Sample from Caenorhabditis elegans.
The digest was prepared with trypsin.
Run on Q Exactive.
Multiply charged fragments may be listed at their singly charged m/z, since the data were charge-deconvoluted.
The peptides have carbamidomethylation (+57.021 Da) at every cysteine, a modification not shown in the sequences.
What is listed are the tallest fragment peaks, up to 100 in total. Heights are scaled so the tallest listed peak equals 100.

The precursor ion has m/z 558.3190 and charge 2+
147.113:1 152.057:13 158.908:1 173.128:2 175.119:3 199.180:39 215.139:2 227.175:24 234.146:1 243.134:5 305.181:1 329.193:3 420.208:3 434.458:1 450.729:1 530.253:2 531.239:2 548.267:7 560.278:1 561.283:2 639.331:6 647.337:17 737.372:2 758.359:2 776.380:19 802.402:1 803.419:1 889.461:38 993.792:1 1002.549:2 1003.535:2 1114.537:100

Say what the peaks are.
y1+: 147.113
a2+: 199.180
int. LQ[Deamidated]-CO: 215.139
b2+: 227.175
y2+: 234.146
int. LQ[Deamidated]: 243.134
y3+: 305.181
y4+: 420.208
y5-H2O+: 530.253
y5-NH3+: 531.239
y5+: 548.267
y6+: 647.337
y7-H2O+: 758.359
y7+: 776.380
y8+: 889.461
y9+: 1002.549

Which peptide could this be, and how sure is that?
LLLQ[Deamidated]VQDASK
Match probability: 0.99

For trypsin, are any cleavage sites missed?
No missed sites.

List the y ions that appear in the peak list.
y1, y2, y3, y4, y5, y6, y7, y8 and y9.